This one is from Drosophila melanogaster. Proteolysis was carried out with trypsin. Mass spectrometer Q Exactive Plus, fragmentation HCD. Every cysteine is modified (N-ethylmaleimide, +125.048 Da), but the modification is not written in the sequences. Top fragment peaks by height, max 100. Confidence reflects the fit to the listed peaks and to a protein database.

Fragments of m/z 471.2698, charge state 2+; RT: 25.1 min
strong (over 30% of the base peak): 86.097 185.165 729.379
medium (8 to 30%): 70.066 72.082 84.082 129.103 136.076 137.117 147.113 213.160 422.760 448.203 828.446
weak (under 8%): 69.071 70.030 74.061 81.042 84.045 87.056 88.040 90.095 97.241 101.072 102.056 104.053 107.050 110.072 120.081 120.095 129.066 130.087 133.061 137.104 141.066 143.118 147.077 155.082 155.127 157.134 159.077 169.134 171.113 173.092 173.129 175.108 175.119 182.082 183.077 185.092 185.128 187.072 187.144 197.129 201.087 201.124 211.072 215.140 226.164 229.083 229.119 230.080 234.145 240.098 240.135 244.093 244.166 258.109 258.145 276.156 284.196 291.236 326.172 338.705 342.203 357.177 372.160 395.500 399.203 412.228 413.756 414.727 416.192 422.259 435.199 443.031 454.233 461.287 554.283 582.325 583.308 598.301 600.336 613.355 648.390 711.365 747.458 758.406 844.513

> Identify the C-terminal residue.
Lysine (K)

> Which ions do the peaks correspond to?
| m/z | ion |
|---|---|
| 86.097 | immonium L/I |
| 185.165 | a2 |
| 729.379 | y6 |
| 213.160 | b2 |
| 72.082 | immonium V |
| 129.103 | y1-H2O |
| 828.446 | y7 |
| 70.066 | immonium P |
| 84.082 | immonium K-NH3 |
| 147.113 | y1 |
| 711.365 | y6-H2O |
| 102.056 | immonium E |
| 169.134 | internal PV-CO |
| 84.045 | immonium E-H2O |
| 197.129 | internal PV |
| 326.172 | internal PVE |
| 130.087 | y1-NH3 |
| 583.308 | y5-NH3 |
| 600.336 | y5 |
| 276.156 | y2 |
| 258.109 | internal EQ |
| 229.119 | internal VE |
| 240.098 | internal EQ-H2O |
| 258.145 | y2-H2O |
| 101.072 | immonium Q |
| 201.124 | internal VE-CO |
| 454.233 | internal VEQP |
| 582.325 | y5-H2O |
| 357.177 | internal VEQ |
| 342.203 | b3 |
| 414.727 | y7^2 |

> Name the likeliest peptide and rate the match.
IVEQPVEK
Confidence: 90%